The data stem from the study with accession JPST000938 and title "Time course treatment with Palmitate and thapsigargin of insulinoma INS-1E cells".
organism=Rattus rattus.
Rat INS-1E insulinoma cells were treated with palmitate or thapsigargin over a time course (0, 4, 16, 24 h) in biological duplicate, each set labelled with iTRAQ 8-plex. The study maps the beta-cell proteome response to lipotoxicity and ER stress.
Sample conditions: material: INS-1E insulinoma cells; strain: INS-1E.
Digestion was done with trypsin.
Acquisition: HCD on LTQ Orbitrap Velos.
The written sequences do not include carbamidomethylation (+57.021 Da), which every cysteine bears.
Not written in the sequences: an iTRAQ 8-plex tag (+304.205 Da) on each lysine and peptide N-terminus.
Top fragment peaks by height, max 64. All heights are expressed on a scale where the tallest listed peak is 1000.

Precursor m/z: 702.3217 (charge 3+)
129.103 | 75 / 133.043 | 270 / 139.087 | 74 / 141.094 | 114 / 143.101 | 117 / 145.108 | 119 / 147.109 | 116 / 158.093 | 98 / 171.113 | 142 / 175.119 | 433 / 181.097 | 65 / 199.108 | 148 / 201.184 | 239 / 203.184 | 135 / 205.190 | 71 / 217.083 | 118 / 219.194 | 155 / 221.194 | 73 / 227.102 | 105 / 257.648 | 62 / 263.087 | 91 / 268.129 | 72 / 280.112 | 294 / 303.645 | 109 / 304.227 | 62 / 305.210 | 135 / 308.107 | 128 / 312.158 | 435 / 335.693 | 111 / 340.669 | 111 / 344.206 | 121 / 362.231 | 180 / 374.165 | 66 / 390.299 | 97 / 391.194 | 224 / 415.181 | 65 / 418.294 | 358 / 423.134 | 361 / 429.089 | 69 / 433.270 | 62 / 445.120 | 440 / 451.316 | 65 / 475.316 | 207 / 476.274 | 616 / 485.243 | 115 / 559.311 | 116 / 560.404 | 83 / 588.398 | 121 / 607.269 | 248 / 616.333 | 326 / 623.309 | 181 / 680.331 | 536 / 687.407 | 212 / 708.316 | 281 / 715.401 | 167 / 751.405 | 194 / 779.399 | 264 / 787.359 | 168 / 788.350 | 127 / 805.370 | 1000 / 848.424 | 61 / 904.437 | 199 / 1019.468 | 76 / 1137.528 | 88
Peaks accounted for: y1 175.119, y3 391.194, y5 607.269, y6 708.316, y7 805.370, y8 904.437, y9 1019.468, b1 362.231, b2 476.274, b3 623.309, b4 680.331, b5 779.399, y1-NH3 158.093, y3-NH3 374.165, y7-H2O 787.359, y7-NH3 788.350, b3-CH4SO 559.311, b4-CH4SO 616.333, b5-CH4SO 715.401, b8-CH4SO 1137.528, a5 751.405, internal DVP 312.158, internal PTSE 415.181, internal CFD 423.134, imm C(cam) 133.043, cleaved tag 305.210
Potential peptides:
1) GNM[Oxidation]GVCFDVPTSESER | confident, 99%
Formula: C79[13C]7H137N24[15N]O32S2
Matched intensity: 58%
Protein: RNA helicase (Ddx50, D3ZG48)
Order not shown by the fragments: C6-F7, S12-E13, S14-E15